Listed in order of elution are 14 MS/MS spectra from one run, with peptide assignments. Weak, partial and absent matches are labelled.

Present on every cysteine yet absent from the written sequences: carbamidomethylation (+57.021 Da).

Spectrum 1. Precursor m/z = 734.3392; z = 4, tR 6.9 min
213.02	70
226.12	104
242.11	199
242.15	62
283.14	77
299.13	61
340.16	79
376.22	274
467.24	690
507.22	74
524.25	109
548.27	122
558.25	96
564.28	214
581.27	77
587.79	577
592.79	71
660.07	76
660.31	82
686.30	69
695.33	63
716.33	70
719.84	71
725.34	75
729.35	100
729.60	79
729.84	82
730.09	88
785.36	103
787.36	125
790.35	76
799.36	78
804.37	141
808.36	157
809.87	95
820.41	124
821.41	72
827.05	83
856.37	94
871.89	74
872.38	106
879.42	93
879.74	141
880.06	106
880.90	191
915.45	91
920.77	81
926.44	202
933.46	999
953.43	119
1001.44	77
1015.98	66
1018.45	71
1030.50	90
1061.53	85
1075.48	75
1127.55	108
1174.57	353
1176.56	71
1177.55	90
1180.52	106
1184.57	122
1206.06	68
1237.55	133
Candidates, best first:
1) GPSGPQGP(+15.99)GGPP(+15.99)GP(+15.99)KGNSGEP(+15.99)GAP(+15.99)GSKGDTGAK | 0.30
2) GPSGPQGP(+15.99)GGP(+15.99)P(+15.99)GPKGNSGEP(+15.99)GAP(+15.99)GSKGDTGAK | 0.05
The peaks do not settle the modification site.
Peaks accounted for for the first candidate:
y4 376.22
y6 +GD 548.27
y9 +GSK 820.41
y10 +P(+15.99) 933.46
y10²⁺ 467.24
y12 +GA 1061.53
y13 +P(+15.99) 1174.57
y13²⁺ 587.79
y18²⁺ 809.87
y26²⁺ 1177.55
y26³⁺ 785.36
y27²⁺ +G 1206.06
y27³⁺ 804.37
b3 +GPS 242.11
b4 +G 299.13
b6 +PQ 524.25
b7 +G 581.27
b10 +P(+15.99)GG 808.36
b12 +PP(+15.99) 1018.45
b13 +G 1075.48
b20²⁺ 880.90
b23²⁺ +P(+15.99)GA 1001.44
y10-H2O 915.45
b6-NH3 507.22
b10-H2O 790.35
b20-H2O²⁺ 871.89
b20-NH3²⁺ 872.38
prec-H2O⁴⁺ 729.84
internal PQ 226.12
internal P(+15.99)K 242.15
internal GPQ 283.14
internal GPQG 340.16
internal P(+15.99)GSKGD 558.25
prec-H2O⁴⁺ isotope 730.09

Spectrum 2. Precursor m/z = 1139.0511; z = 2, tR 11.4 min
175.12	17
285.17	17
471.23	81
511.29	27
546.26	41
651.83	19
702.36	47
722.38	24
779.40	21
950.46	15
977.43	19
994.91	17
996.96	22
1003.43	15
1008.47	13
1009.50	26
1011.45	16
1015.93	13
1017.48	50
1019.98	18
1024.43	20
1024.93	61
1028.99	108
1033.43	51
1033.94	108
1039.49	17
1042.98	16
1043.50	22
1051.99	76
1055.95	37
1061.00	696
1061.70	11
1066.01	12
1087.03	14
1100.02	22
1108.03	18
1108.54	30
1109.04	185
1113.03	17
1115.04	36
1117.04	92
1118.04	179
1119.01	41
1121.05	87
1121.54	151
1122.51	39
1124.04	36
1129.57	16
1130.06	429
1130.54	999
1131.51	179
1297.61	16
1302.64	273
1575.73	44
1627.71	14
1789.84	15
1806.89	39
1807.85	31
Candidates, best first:
1) GARGEP(+15.99)GPTGLP(+15.99)GPP(+15.99)GERGGP(+15.99)GSR | 0.30
Peaks accounted for:
y1 +R 175.12
y6 546.26
y7 +R 702.36
y19 1806.89
y21²⁺ +GE 996.96
b3 +GAR 285.17
b5 +GE 471.23
b11 1009.50
b17 1575.73
b22²⁺ 1008.47
b23²⁺ +S 1051.99
y19-NH3 1789.84
y22-H2O²⁺ 1066.01
b23-H2O²⁺ 1042.98
b23-NH3²⁺ 1043.50
prec-H2O²⁺ 1130.06
prec-NH3²⁺ 1130.54

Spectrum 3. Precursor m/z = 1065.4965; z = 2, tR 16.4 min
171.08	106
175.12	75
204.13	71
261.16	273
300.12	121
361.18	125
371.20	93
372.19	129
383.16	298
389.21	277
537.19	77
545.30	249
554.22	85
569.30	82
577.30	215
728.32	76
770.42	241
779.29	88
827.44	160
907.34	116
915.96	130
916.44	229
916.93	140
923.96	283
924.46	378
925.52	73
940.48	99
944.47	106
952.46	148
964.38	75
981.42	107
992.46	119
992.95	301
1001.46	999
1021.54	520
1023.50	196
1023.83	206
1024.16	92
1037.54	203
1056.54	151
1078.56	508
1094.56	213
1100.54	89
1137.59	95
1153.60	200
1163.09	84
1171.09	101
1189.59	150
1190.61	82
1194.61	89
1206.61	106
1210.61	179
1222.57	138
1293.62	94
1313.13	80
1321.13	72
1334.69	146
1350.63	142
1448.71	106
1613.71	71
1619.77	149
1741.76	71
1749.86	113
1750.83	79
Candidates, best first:
1) GAP(+15.99)GPDGNNGAQGPPGPQGVQGGK | 0.70
Peaks accounted for:
y2 +GK 204.13
y3 +G 261.16
y4 +Q 389.21
y6 +GV 545.30
y8 +PQ 770.42
y9 +G 827.44
y11 +PP 1021.54
y12 +G 1078.56
y13 +Q 1206.61
y15 +GA 1334.69
y16 +N 1448.71
y20²⁺ 916.44
y22²⁺ +P(+15.99)G 1001.46
y4-H2O 371.20
y4-NH3 372.19
y13-NH3 1189.59
y22-H2O²⁺ 992.46
y22-NH3²⁺ 992.95
b9-NH3 779.29
internal P(+15.99)G 171.08
internal P(+15.99)GPD 383.16
internal P(+15.99)GPDGN 554.22

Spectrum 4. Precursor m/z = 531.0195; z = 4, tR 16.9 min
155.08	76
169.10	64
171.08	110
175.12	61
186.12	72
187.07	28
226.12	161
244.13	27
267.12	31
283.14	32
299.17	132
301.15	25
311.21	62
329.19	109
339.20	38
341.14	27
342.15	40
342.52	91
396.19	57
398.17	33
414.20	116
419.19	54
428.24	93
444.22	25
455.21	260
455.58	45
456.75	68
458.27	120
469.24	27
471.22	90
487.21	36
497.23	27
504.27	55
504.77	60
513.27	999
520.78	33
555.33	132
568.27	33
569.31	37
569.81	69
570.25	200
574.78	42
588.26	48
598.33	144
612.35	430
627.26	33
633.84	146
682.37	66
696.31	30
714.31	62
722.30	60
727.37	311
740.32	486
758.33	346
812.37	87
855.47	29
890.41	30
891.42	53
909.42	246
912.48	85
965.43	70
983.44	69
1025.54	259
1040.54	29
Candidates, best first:
1) EGTKGDP(+15.99)GPAGLP(+15.99)GKDGPP(+15.99)GLR | 0.75
Peaks accounted for:
y1 +R 175.12
y4 +P(+15.99)GL 458.27
y5 +P 555.33
y6 +G 612.35
y7 +D 727.37
y8 +K 855.47
y8²⁺ 428.24
y9 +G 912.48
y9²⁺ 456.75
y10 +P(+15.99) 1025.54
y10²⁺ 513.27
y10³⁺ 342.52
y11²⁺ +L 569.81
y12²⁺ +G 598.33
y13²⁺ +A 633.84
y14²⁺ +P 682.37
b2 +EG 187.07
b6 588.26
b8 +P(+15.99)G 758.33
b11 +PAG 983.44
y10-H2O²⁺ 504.27
b6-H2O 570.25
b7-H2O²⁺ 342.15
b8-H2O 740.32
b9-H2O²⁺ 419.19
b11-H2O 965.43
internal GP 155.08
internal PA 169.10
internal P(+15.99)G 171.08
internal KG 186.12
internal GPA 226.12
internal KD 244.13
internal GPAG 283.14
internal P(+15.99)GK 299.17
internal KGD 301.15
internal PAGL 339.20
internal P(+15.99)GPAG 396.19
internal KGDP(+15.99) 414.20
internal P(+15.99)GKDG 471.22
y10-H2O²⁺ isotope 504.77

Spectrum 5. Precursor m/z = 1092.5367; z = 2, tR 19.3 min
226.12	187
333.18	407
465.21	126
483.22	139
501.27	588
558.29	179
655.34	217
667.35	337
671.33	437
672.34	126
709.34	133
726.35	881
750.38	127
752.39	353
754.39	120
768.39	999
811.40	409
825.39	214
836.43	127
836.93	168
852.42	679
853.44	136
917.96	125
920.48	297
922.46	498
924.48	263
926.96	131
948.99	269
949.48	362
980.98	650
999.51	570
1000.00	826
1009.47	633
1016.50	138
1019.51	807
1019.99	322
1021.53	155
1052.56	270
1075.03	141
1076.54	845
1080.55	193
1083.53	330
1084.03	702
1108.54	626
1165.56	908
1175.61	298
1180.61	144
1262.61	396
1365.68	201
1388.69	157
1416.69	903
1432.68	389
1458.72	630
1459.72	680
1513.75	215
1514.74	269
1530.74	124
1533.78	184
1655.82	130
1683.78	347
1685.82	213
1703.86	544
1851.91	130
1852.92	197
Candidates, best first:
1) GETGPAGRPGEVGPPGPP(+15.99)GPAGEK | 0.60
2) GETGPAGRPGEVGPP(+15.99)GPPGPAGEK | 0.10
The peaks do not settle the modification site.
Peaks accounted for for the first candidate:
y3 +GEK 333.18
y5 +PA 501.27
y6 +G 558.29
y7 +P(+15.99) 671.33
y8 +P 768.39
y10 +PG 922.46
y11 +P 1019.51
y12 +G 1076.54
y13 +V 1175.61
y16 +PGE 1458.72
y18²⁺ +GR 836.43
y20²⁺ +PA 920.48
y21²⁺ +G 948.99
y22²⁺ +T 999.51
b8 726.35
b11 +PGE 1009.47
b12 +V 1108.54
b13 +G 1165.56
b14 +P 1262.61
b16 +PG 1416.69
b17 +P 1513.75
b21 1851.91
y8-H2O 750.38
a12 1080.55
a16 1388.69
prec-H2O²⁺ 1083.53
prec-NH3²⁺ 1084.03
internal GPA 226.12
y18²⁺ isotope 836.93
y21²⁺ isotope 949.48
y22²⁺ isotope 1000.00
y16 isotope 1459.72
b21 isotope 1852.92

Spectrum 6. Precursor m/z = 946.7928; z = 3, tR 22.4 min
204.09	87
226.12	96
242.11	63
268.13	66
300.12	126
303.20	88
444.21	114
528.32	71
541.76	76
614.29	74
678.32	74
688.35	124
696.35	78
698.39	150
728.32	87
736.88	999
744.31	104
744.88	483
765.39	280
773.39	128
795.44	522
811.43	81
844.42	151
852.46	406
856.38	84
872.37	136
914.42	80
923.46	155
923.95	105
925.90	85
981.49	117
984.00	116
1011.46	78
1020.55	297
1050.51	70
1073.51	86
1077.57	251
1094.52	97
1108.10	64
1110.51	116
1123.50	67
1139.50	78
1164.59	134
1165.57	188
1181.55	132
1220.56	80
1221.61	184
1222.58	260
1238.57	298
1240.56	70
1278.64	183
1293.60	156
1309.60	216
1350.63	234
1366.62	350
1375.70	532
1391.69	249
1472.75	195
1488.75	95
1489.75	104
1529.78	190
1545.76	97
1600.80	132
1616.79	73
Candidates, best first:
1) GAP(+15.99)GEKGEGGPP(+15.99)GVAGPP(+15.99)GGSGPAGPP(+15.99)GPQGVK | 0.40
2) GAP(+15.99)GEKGEGGP(+15.99)P(+15.99)GVAGPPGGSGPAGPP(+15.99)GPQGVK | 0.25
3) GAP(+15.99)GEKGEGGPP(+15.99)GVAGP(+15.99)PGGSGPAGPP(+15.99)GPQGVK | 0.05
The peaks do not settle the modification site.
Peaks accounted for for the first candidate:
y3 +GVK 303.20
y5 +PQ 528.32
y7 +P(+15.99)G 698.39
y8 +P 795.44
y9 +G 852.46
y11 +PA 1020.55
y12 +G 1077.57
y13 +S 1164.59
y14 +G 1221.61
y15 +G 1278.64
y16 +P(+15.99) 1391.69
y16²⁺ 696.35
y17 +P 1488.75
y17²⁺ 744.88
y18 +G 1545.76
y18²⁺ 773.39
y19 +A 1616.79
b3 +GAP(+15.99) 242.11
b10 856.38
b13 +PP(+15.99)G 1123.50
b14 +V 1222.58
b15 +A 1293.60
b16 +G 1350.63
internal PQ 226.12
internal GPP(+15.99) 268.13
internal P(+15.99)GE 300.12
internal EKGE 444.21
y17 isotope 1489.75

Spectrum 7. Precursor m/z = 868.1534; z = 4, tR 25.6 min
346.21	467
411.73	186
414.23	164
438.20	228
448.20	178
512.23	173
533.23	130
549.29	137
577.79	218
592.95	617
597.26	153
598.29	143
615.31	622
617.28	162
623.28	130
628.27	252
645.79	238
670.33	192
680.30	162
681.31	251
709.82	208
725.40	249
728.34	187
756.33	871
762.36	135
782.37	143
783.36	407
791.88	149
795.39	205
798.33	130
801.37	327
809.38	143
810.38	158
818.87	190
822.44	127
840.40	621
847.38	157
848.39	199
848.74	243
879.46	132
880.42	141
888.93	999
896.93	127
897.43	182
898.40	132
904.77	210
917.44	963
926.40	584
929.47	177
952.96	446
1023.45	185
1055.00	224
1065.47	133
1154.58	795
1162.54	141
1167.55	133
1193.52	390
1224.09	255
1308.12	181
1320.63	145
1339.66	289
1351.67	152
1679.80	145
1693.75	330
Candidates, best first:
1) GAP(+15.99)GDRGEP(+15.99)GPP(+15.99)GPAGFAGPPGADGQPGAKGEPGDAGAK | 0.65
Peaks accounted for:
y4 346.21
y7 +PGD 615.31
y9 +GE 801.37
y10 +K 929.47
y13 +PGA 1154.58
y13²⁺ 577.79
y15 +GQ 1339.66
y15²⁺ 670.33
y18²⁺ +GAD 791.88
y19 +P 1679.80
y19²⁺ 840.40
y20²⁺ +P 888.93
y20³⁺ 592.95
y21²⁺ +G 917.44
y22²⁺ +A 952.96
y24²⁺ +GF 1055.00
y27²⁺ +GPA 1167.55
y28²⁺ +P(+15.99) 1224.09
y29³⁺ +P 848.74
b8 756.33
b10 +P(+15.99)G 926.40
b11 +P 1023.45
b11²⁺ 512.23
b13 +P(+15.99)G 1193.52
b13²⁺ 597.26
b14²⁺ +P 645.79
b15²⁺ +A 681.31
b16²⁺ +G 709.82
b17²⁺ +F 783.36
b18²⁺ +A 818.87
b19 +G 1693.75
b19²⁺ 847.38
y7-NH3 598.29
y20-NH3²⁺ 880.42
a8 728.34
a10 898.40
internal P(+15.99)GPP(+15.99)G 438.20
internal P(+15.99)GDRGE 628.27

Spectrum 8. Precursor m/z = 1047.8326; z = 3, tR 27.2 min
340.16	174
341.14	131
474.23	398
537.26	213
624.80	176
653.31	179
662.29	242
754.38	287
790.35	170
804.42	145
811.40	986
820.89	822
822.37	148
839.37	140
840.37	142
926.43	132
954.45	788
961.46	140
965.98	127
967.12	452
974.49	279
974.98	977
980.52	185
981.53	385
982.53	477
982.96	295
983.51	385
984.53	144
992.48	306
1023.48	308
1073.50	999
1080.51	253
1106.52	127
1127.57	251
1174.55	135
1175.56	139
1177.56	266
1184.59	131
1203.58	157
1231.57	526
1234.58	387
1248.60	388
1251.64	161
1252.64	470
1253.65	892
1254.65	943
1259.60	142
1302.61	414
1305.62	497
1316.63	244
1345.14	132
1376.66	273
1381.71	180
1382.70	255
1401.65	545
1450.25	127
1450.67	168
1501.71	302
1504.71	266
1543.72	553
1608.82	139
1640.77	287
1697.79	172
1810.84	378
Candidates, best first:
1) GGAGPP(+15.99)GPEGGKGAAGPP(+15.99)GPP(+15.99)GAAGTP(+15.99)GLQGMP(+15.99)GER | 0.35
Peaks accounted for:
y4 474.23
y6 +GM 662.29
y7 +Q 790.35
y10 +P(+15.99)GL 1073.50
y10²⁺ 537.26
y11 +T 1174.55
y12 +G 1231.57
y13 +A 1302.61
y16 +P(+15.99)GA 1543.72
y17 +P 1640.77
y17²⁺ 820.89
y18 +G 1697.79
y19 +P(+15.99) 1810.84
y20²⁺ +P 954.45
y21²⁺ +G 982.96
y27²⁺ 1203.58
y29²⁺ +PE 1316.63
y30²⁺ +G 1345.14
y31²⁺ +P(+15.99) 1401.65
b5 340.16
b14 1106.52
b15 +A 1177.56
b16 +G 1234.58
b19 +PP(+15.99)G 1501.71
internal GPEG 341.14
y11 isotope 1175.56

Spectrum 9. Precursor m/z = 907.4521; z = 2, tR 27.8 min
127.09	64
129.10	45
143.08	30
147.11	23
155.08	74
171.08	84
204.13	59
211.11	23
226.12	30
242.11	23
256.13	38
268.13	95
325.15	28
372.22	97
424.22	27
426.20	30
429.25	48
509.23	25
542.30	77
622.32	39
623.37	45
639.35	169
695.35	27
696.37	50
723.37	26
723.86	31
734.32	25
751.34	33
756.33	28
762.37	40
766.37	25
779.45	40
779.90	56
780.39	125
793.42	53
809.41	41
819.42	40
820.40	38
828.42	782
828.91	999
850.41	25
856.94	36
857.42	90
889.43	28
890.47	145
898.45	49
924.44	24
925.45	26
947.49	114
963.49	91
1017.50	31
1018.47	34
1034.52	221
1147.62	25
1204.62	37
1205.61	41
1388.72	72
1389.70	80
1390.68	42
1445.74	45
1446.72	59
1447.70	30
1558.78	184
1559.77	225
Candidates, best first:
1) TGPP(+15.99)GPSGISGPPGPP(+15.99)GPAGK | 0.40
Peaks accounted for:
y1 +K 147.11
y2 +G 204.13
y4 +PA 372.22
y5 +G 429.25
y6 +P(+15.99) 542.30
y7 +P 639.35
y8 +G 696.37
y9 +P 793.42
y10 +P 890.47
y11 +G 947.49
y12 +S 1034.52
y14 +GI 1204.62
y16 +PS 1388.72
y17 +G 1445.74
y17²⁺ 723.37
y18 +P(+15.99) 1558.78
y18²⁺ 779.90
y19²⁺ +P 828.42
y20²⁺ +G 856.94
b3 +TGP 256.13
b5 +P(+15.99)G 426.20
b9 780.39
b11 +SG 924.44
y1-H2O 129.10
y7-NH3 622.32
y12-NH3 1017.50
y19-H2O²⁺ 819.42
b9-H2O 762.37
prec-H2O²⁺ 898.45
internal GP-CO 127.09
internal P(+15.99)G-CO 143.08
internal GP 155.08
internal P(+15.99)G 171.08
internal PP(+15.99) 211.11
internal GPA 226.12
internal GPS 242.11
internal GPP(+15.99) 268.13
internal GPP(+15.99)G 325.15
internal PP(+15.99)GPSG 509.23

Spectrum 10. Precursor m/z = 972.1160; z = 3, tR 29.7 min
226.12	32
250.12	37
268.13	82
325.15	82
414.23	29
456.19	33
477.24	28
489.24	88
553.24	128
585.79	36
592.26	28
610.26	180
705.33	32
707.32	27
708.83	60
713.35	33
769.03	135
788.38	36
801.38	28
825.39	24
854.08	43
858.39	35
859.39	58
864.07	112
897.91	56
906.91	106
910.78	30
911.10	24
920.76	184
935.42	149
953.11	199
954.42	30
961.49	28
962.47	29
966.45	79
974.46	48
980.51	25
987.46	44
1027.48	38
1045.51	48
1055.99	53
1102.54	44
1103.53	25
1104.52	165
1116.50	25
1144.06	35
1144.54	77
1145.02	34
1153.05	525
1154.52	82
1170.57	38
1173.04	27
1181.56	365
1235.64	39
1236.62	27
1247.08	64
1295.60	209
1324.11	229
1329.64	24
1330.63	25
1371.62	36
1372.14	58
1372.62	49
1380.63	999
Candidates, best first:
1) GPP(+15.99)GPMGPPGLAGPP(+15.99)GESGREGAP(+15.99)GAEGSP(+15.99)GR | 0.75
Peaks accounted for:
y5 489.24
y9 859.39
y11 +GA 987.46
y12 +E 1116.50
y14 +GR 1329.64
y15²⁺ +S 708.83
y18²⁺ +P(+15.99)GE 858.39
y19²⁺ +P 906.91
y20²⁺ +G 935.42
y22²⁺ +LA 1027.48
y23²⁺ +G 1055.99
y24²⁺ +P 1104.52
y25²⁺ +P 1153.05
y26²⁺ +G 1181.56
y27²⁺ +M 1247.08
y28²⁺ +P 1295.60
y29²⁺ +G 1324.11
y30²⁺ +P(+15.99) 1380.63
y30³⁺ 920.76
y31³⁺ +P 953.11
b3 +GPP(+15.99) 268.13
b4 +G 325.15
b6 +PM 553.24
b7 +G 610.26
b8 +P 707.32
b11 +PGL 974.46
b12 +A 1045.51
b13 +G 1102.54
y19-H2O²⁺ 897.91
y25-NH3²⁺ 1144.54
y26-NH3²⁺ 1173.04
y30-H2O²⁺ 1371.62
y30-NH3²⁺ 1372.14
b3-H2O 250.12
b7-H2O 592.26
prec-NH3³⁺ 966.45
internal AGP 226.12
internal P(+15.99)GPMG 456.19
y14 isotope 1330.63

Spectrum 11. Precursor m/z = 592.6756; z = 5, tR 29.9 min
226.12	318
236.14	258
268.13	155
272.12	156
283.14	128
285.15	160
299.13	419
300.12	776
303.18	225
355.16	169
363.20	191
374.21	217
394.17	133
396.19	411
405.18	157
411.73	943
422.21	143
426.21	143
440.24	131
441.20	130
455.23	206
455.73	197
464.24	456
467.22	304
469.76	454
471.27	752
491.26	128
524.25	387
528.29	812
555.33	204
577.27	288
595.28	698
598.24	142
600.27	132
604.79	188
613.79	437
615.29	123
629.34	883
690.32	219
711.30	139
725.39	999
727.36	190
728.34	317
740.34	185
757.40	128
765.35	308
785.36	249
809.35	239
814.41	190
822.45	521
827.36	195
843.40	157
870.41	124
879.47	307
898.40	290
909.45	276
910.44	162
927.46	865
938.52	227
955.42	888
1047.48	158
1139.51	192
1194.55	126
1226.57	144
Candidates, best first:
1) GPP(+15.99)GAAGAP(+15.99)GPQGFQGPAGEP(+15.99)GEP(+15.99)GQTGPAGAR | 0.70
Peaks accounted for:
y3 +GAR 303.18
y4 +A 374.21
y5 +P 471.27
y5²⁺ 236.14
y6 +G 528.29
y7 +T 629.34
y8 +Q 757.40
y9 +G 814.41
y10 +P(+15.99) 927.46
y10²⁺ 464.24
y13 +P(+15.99)GE 1226.57
y13²⁺ 613.79
b3 +GPP(+15.99) 268.13
b5 +GA 396.19
b6 +A 467.22
b7 +G 524.25
b8 +A 595.28
b10 +P(+15.99)G 765.35
b13 +PQG 1047.48
b14 +F 1194.55
y10-H2O 909.45
y10-NH3 910.44
y10-H2O²⁺ 455.23
y10-NH3²⁺ 455.73
y13-H2O²⁺ 604.79
b8-H2O 577.27
b9-H2O 690.32
internal PQ 226.12
internal GPQ 283.14
internal P(+15.99)GQ 299.13
internal GEP(+15.99) 300.12
internal PAGE 355.16
internal P(+15.99)GPQGF 600.27
internal PQGFQG 615.29

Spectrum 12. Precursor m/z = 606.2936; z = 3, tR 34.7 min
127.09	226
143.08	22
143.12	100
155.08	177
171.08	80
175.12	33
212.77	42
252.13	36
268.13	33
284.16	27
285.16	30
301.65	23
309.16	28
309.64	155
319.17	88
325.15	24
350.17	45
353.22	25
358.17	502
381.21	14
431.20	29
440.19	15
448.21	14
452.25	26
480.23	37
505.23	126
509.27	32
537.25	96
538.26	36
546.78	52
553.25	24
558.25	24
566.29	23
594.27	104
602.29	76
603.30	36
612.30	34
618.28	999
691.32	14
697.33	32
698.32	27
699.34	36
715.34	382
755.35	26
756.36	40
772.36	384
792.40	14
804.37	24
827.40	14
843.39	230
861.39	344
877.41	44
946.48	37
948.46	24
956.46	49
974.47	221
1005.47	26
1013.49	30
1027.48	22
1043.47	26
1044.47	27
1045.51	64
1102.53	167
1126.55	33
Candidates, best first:
1) GPPGPMGPP(+15.99)GLAGPP(+15.99)GESGR | 0.70
Peaks accounted for:
y1 +R 175.12
y3 +SG 319.17
y4 +E 448.21
y5 +G 505.23
y6 +P(+15.99) 618.28
y6²⁺ 309.64
y7 +P 715.34
y7²⁺ 358.17
y8 +G 772.36
y9 +A 843.39
y11 +GL 1013.49
y12 +P(+15.99) 1126.55
y13²⁺ +P 612.30
b2 +GP 155.08
b3 +P 252.13
b4 +G 309.16
b6 +PM 537.25
b7 +G 594.27
b8 +P 691.32
b9 +P(+15.99) 804.37
b10 +G 861.39
b11 +L 974.47
b12 +A 1045.51
b13 +G 1102.53
y7-H2O 697.33
y13-H2O²⁺ 603.30
b11-H2O 956.46
a2 127.09
a11 946.48
internal P(+15.99)G-CO 143.08
internal P(+15.99)G 171.08
internal GPP(+15.99) 268.13
internal P(+15.99)GL 284.16
internal GPP(+15.99)G 325.15
internal PP(+15.99)GL 381.21
internal PP(+15.99)GLA 452.25
internal PPGPM 480.23
internal PP(+15.99)GLAG 509.27
internal PMGPP(+15.99)G 553.25

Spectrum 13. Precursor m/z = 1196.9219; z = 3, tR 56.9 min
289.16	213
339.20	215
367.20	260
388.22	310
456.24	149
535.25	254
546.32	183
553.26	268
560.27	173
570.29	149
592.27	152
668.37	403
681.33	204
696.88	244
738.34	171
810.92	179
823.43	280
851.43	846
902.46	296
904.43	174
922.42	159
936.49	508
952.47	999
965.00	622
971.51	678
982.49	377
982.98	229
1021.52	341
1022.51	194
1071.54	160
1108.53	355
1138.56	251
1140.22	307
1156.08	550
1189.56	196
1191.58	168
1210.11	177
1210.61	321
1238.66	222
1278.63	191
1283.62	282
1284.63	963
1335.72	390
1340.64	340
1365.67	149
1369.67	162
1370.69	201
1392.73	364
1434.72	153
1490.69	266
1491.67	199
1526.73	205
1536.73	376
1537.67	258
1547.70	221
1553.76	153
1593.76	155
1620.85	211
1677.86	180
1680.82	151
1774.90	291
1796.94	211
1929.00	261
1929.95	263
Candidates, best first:
1) GIP(+15.99)GPVGEQGLP(+15.99)GSP(+15.99)GPDGPPGPMGPPGLP(+15.99)GLKGDSGPK | 0.30
Peaks accounted for:
y4 388.22
y6 +GD 560.27
y10 971.51
y13 +PGL 1238.66
y14 +P 1335.72
y14²⁺ 668.37
y15 +G 1392.73
y15²⁺ 696.88
y17 +PM 1620.85
y17²⁺ 810.92
y18 +G 1677.86
y19 +P 1774.90
y20²⁺ +P 936.49
y21 +G 1929.00
y21²⁺ 965.00
y22²⁺ +D 1022.51
y25²⁺ +P(+15.99)GP 1156.08
y28²⁺ +P(+15.99)GS 1284.63
y30²⁺ +GL 1369.67
y33²⁺ +GEQ 1526.73
y37³⁺ 1140.22
b9 851.43
b11 +GL 1021.52
b13 +P(+15.99)G 1191.58
b14 +S 1278.63
a9 823.43
internal P(+15.99)GPV 367.20
internal P(+15.99)GPVGE 553.26

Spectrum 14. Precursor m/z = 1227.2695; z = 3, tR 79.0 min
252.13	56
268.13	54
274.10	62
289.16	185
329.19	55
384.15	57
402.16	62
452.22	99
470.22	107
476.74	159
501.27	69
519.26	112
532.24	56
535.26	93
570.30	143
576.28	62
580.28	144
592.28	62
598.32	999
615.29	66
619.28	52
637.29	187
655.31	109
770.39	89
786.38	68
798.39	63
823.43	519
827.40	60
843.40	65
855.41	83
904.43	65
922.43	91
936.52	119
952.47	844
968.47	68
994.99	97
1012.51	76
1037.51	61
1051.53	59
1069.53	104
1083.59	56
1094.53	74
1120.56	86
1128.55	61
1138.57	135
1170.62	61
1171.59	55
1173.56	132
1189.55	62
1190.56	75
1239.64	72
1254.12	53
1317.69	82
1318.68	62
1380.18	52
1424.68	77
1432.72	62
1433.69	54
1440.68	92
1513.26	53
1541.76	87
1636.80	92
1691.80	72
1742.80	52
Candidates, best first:
1) TGDAGPVGPP(+15.99)GPPGPP(+15.99)GPPGPPSAGFDFSFLPQPPQEK | 0.20
2) TGDAGPVGPP(+15.99)GPPGPPGPP(+15.99)GPPSAGFDFSFLPQPPQEK | 0.10
The peaks do not settle the modification site.
Peaks accounted for for the first candidate:
y4 501.27
y5 +P 598.32
y7 +PQ 823.43
y8 +L 936.52
y9 +F 1083.59
y10 +S 1170.62
y11 +F 1317.69
y12 +D 1432.72
y14 +GF 1636.80
y18²⁺ 994.99
y21²⁺ +PPG 1120.56
y24²⁺ +PP(+15.99)G 1254.12
y30²⁺ 1513.26
y31²⁺ +G 1541.76
b3 +TGD 274.10
b5 +AG 402.16
b8 +PVG 655.31
b11 +PP(+15.99)G 922.43
b14 +PPG 1173.56
b17 +PP(+15.99)G 1440.68
b20 +PPG 1691.80
b5-H2O 384.15
b7-H2O 580.28
b8-H2O 637.29
internal GPP 252.13
internal GPP(+15.99) 268.13
internal PPQE 452.22
internal PP(+15.99)GPPG 519.26

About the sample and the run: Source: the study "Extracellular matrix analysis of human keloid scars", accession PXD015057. Sample source (organism): Homo sapiens. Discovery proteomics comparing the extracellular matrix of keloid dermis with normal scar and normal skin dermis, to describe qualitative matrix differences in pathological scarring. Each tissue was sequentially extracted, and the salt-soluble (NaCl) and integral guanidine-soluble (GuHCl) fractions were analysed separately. Recorded for this sample: material: dermis (de-epithelialized skin); extract: 4 M guanidine hydrochloride (integral ECM fraction). Protease: trypsin. MS used: Q Exactive.